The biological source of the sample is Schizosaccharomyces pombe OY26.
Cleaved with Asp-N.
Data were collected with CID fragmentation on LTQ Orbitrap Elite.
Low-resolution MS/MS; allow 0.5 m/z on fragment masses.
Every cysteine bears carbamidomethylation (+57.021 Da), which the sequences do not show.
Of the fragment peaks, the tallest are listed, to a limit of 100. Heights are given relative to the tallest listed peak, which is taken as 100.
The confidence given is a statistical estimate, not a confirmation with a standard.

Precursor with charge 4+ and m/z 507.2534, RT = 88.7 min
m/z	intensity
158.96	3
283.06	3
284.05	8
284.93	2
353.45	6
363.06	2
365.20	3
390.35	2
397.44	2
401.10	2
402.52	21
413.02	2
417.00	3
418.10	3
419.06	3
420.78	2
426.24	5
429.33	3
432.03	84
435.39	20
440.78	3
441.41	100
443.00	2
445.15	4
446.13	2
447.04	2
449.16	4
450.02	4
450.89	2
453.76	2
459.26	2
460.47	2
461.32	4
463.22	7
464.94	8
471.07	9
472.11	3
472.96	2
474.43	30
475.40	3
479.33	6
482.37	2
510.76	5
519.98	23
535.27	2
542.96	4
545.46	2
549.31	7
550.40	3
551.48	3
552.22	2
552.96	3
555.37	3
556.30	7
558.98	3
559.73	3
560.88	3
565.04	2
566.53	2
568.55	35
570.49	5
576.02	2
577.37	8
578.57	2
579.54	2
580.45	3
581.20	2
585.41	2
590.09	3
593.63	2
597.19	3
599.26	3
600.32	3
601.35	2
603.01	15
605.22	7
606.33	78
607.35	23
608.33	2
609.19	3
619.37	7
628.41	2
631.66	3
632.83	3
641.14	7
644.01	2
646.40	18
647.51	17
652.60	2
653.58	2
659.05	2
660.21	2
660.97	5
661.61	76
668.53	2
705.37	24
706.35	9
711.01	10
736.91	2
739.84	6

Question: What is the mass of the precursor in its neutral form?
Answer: (m/z − 1.00728) × 4 = 2024.984 Da.

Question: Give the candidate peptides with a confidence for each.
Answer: DHREWLSNPWVGFASPK (prob. 0.99)

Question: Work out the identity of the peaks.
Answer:
b_10^3: 441.41
b_11^3: 474.43
b_8^2: 519.98
y_5: 549.31
y_5 isotope: 550.40
b_9^2: 568.55
y_6: 606.33
y_6 isotope: 607.35
b_10^2: 661.61
y_7: 705.37
b_11^2: 711.01